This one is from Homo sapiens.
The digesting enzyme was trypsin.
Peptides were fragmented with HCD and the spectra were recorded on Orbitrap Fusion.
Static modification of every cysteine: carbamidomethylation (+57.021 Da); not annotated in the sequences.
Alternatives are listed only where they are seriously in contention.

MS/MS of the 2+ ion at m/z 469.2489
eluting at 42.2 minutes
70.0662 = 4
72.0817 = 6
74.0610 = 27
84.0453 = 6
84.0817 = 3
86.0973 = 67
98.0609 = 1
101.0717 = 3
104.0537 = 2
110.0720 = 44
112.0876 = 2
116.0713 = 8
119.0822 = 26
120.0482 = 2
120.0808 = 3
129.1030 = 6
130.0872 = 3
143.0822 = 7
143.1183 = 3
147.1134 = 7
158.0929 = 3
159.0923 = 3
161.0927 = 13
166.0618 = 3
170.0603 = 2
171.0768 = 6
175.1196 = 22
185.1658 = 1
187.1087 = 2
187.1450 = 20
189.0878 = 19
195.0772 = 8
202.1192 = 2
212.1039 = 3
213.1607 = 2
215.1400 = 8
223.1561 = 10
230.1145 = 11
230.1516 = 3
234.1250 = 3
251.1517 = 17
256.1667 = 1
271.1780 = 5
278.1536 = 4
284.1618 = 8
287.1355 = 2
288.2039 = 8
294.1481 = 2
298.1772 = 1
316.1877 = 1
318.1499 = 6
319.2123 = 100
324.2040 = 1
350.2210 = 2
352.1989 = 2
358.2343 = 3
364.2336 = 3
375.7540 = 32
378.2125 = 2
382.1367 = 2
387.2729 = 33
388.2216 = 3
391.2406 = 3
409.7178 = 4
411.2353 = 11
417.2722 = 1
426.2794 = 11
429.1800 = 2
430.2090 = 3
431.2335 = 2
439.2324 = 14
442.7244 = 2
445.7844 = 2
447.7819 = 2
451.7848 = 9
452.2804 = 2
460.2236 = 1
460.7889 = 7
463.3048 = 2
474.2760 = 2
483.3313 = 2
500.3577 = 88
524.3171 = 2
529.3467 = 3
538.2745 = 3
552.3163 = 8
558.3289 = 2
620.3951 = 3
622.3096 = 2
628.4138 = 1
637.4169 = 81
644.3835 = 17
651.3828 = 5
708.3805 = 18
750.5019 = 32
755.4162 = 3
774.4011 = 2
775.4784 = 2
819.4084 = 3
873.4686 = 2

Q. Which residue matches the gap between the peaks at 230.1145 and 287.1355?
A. The gap equals 57.0210 and corresponds to glycine (G), which has a residue mass of 57.0215.

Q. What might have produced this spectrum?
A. TQGLM(+15.99)IMK
Match confidence: almost certain, 98%

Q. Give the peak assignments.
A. 74.0610 a1, 84.0453 immonium Q-NH3, 84.0817 immonium K-NH3, 86.0973 immonium L/I, 101.0717 immonium Q, 104.0537 immonium M, 129.1030 y1-H2O, 130.0872 y1-NH3, 147.1134 y1, 202.1192 a2, 212.1039 b2-H2O, 230.1145 b2, 278.1536 y2, 287.1355 b3, 391.2406 y3, 474.2760 y4-CH4SO, 538.2745 y4, 644.3835 y6-CH4SO, 708.3805 y6, 819.4084 y7-NH3

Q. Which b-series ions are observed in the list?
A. b2 and b3.

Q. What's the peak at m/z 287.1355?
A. The ion observed at m/z 287.1355 is b3. It represents the first 3 residues (TQG), charge 1+.